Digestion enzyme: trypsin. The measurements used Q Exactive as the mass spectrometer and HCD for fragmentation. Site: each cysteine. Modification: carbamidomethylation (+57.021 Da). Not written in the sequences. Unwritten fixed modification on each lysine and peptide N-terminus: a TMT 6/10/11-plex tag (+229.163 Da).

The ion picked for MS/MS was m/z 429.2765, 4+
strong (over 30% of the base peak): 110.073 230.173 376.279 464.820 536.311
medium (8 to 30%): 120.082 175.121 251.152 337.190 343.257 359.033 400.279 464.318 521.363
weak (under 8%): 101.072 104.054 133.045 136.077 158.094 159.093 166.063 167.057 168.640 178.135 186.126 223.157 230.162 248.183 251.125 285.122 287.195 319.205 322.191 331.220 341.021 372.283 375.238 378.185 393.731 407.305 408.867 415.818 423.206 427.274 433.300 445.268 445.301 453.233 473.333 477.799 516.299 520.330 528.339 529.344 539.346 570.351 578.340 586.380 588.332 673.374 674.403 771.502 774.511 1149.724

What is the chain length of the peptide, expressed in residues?
It has 8 residues.

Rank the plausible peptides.
IIKDIHCK
Conf.: 0.99

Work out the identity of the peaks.
110.073 [H immonium], 464.820 [b4^2+], 230.173 [cleaved tag], 536.311 [y2], 376.279 [y1], 337.190 [y3^2+], 521.363 [b5^2+], 343.257 [b1], 251.152 [int(IH)], 407.305 [b3^2+], 223.157 [int(IH-28)], 393.731 [y4^2+], 133.045 [C(cam) immonium], 673.374 [y3], 586.380 [int(IKD)]